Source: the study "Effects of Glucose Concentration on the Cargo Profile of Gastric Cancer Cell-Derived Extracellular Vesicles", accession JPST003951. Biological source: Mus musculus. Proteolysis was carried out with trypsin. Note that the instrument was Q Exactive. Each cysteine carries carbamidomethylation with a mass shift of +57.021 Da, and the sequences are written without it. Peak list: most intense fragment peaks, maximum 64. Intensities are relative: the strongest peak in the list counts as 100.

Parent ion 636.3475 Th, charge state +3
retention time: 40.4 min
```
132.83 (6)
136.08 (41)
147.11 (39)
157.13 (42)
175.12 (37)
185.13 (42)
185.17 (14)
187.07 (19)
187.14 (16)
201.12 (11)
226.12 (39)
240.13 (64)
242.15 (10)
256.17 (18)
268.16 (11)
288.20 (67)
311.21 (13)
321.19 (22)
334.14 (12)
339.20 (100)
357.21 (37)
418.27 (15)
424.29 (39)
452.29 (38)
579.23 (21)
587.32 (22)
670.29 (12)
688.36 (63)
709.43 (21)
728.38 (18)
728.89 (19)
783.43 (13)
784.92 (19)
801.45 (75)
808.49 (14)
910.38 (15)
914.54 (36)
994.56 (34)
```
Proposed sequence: (-17.03)-QKVIGAGEFGEVYKGTLK 0.90
PTMs: cyclisation to pyroglutamate on the N-terminus | Molecular formula: C88H139N21O26 | Precursor mass error: +0.3 ppm | Matched intensity: 45% | Bonds covered: 8 of 17 | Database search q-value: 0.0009 | Taxon: Mus musculus | Measured neutral mass: 1906.021 Da
Fragment matches:
```
132.83 (6) "none"
136.08 (41) "Y immonium"
147.11 (39) "y1"
157.13 (42) "none"
175.12 (37) "none"
185.13 (42) "none"
185.17 (14) "none"
187.07 (19) "none"
187.14 (16) "none"
201.12 (11) "y4-NH3++"
226.12 (39) "none"
240.13 (64) "b2"
242.15 (10) "internal IGA"
256.17 (18) "none"
268.16 (11) "none"
288.20 (67) "none"
311.21 (13) "a3"
321.19 (22) "b3-H2O"
334.14 (12) "internal GEF"
339.20 (100) "b3"
357.21 (37) "none"
418.27 (15) "y4"
424.29 (39) "a4"
452.29 (38) "b4"
579.23 (21) "none"
587.32 (22) "none"
670.29 (12) "none"
688.36 (63) "none"
709.43 (21) "y6"
728.38 (18) "y14++"
728.89 (19) "none"
783.43 (13) "none"
784.92 (19) "y15++"
801.45 (75) "none"
808.49 (14) "y7"
910.38 (15) "none"
914.54 (36) "none"
994.56 (34) "y9"
```